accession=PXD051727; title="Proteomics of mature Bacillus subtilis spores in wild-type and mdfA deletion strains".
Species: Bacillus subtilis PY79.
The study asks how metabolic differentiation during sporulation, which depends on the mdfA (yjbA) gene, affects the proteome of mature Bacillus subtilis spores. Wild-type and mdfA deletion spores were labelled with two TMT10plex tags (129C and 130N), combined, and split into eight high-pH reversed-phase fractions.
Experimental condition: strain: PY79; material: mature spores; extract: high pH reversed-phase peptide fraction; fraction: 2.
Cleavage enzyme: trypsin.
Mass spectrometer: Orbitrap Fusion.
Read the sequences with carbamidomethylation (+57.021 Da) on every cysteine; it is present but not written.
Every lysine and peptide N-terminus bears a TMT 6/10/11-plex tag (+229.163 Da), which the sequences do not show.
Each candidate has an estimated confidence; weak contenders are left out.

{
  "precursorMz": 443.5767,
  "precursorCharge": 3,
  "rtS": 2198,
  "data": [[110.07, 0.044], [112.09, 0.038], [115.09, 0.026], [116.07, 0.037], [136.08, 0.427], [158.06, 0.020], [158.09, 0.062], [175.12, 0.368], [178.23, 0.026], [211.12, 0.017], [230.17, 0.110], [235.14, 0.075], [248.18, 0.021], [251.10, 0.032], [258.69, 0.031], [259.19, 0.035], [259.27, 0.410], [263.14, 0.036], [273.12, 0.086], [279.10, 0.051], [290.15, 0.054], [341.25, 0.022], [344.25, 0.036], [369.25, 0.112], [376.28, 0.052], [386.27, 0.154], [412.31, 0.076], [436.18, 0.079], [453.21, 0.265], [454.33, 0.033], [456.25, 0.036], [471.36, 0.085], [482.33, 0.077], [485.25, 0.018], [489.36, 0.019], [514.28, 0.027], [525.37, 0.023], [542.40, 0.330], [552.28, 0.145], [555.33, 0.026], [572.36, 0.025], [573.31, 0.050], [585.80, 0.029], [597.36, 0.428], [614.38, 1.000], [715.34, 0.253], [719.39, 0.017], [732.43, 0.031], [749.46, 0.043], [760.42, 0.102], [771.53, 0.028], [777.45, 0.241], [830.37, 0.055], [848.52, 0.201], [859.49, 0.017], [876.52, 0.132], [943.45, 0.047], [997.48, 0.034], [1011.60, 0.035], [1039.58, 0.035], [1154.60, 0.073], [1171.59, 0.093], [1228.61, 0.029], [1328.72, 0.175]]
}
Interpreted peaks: y1 175.12 | y2 290.15 | y3 453.21 | y4 552.28 | y5 715.34 | y6 830.37 | y7 943.45 | b1 386.27 | b3 614.38 | b4 777.45 | b5 876.52 | b6 1039.58 | b7 1154.60 | y1-17 158.09 | y2-17 273.12 | y3-17 436.18 | b2-17 482.33 | b3-17 597.36 | b4-17 760.42 | b5-17 859.49 | a2 471.36 | a4 749.46 | a5 848.52 | p 1328.72 | internal YV-28 235.14 | internal DY-28 251.10 | internal YV 263.14 | internal DY 279.10 | imm. R-17 112.09 | imm. Y 136.08 | tag ion 230.17
Assignment: RLDYVYDR
Probability: 0.99
Alternative assignments: nothing close
Formula: C57[13C]4H94N15[15N]O17
Matched intensity: 73%
Backbone bonds with an ion: 7 of 7
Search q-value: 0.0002
Source protein: Probable N-acetyl-LL-diaminopimelate aminotransferase (dapX, P16524)
Location: 293-300
Organism: Bacillus subtilis
Neutral mass: 1327.708 Da